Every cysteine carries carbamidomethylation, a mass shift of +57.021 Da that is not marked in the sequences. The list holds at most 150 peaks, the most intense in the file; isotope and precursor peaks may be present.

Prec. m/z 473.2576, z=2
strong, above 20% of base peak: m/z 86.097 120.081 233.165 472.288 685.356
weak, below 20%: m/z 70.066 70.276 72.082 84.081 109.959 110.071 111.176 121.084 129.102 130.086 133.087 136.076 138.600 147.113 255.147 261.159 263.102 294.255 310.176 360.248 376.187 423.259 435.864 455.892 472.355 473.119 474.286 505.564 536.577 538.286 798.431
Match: FLFDLYK
Estimated confidence: 99%
Lower-ranked matches: none in contention
Mods: none; Molecular formula: C49H68N8O11; Calculated monoisotopic mass: 944.5008 Da; Precursor error: -0.1 ppm; Intensity explained: 70%; Backbone bonds with an ion: 6 of 6; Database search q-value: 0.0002
Assigned peaks:
| m/z | ion |
|---|---|
| 147.113 | y1 |
| 310.176 | y2 |
| 423.259 | y3 |
| 538.286 | y4 |
| 685.356 | y5 |
| 798.431 | y6 |
| 261.159 | b2 |
| 129.102 | y1-H2O |
| 130.086 | y1-NH3 |
| 233.165 | a2 |
| 263.102 | FD internal |
| 376.187 | LFD internal |
| 84.081 | Imm-K-NH3 |
| 86.097 | Imm-L/I |
| 120.081 | Imm-F |
| 136.076 | Imm-Y |
| 121.084 | Imm-F+i |

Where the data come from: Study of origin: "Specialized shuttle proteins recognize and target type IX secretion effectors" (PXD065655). The biological material was derived from Flavobacterium johnsoniae. Sample details: strain: CJ1827 (streptomycin-resistant derivative of ATCC 17061); material: cell lysate; medium: Casitone Yeast Extract (CYE); extract: anti-GFP co-immunoprecipitation after DSSO cross-linking. Proteolysis was carried out with trypsin. The mass spectrometer was Q Exactive Plus. Charge deconvolution was applied to those fragments whose charge was readable.